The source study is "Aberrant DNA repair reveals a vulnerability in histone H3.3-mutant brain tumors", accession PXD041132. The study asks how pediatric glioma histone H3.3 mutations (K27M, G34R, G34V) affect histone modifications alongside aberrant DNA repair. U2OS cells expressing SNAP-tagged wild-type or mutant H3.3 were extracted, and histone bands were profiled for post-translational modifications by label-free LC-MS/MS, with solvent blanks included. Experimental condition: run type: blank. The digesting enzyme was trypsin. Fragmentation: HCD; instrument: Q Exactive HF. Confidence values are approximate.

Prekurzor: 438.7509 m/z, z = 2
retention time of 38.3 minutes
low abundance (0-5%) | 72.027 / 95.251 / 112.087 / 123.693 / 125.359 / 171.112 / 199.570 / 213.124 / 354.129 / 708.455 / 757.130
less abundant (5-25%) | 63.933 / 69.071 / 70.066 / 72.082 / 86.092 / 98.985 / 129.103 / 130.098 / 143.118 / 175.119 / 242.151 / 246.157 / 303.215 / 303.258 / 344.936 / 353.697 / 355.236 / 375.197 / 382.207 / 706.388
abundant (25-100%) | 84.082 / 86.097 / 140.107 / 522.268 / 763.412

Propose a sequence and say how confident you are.
1. IGK[Propionyl]FEAR 90%

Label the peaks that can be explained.
86.097 immonium L/I | 112.087 immonium R-17 | 143.118 a2 | 171.112 b2 | 175.119 y1 | 242.151 int. GK[Propionyl] | 246.157 y2 | 353.697 y5^2+ | 355.236 b3 | 375.197 y3 | 382.207 y6^2+ | 522.268 y4 | 706.388 y5 | 763.412 y6

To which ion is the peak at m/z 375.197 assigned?
m/z 375.197 represents y3, namely the last 3 residues (EAR), charge 1+.

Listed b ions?
b2 and b3.

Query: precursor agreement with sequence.
Calculated m/z 438.7505 implies an error of +0.8 ppm.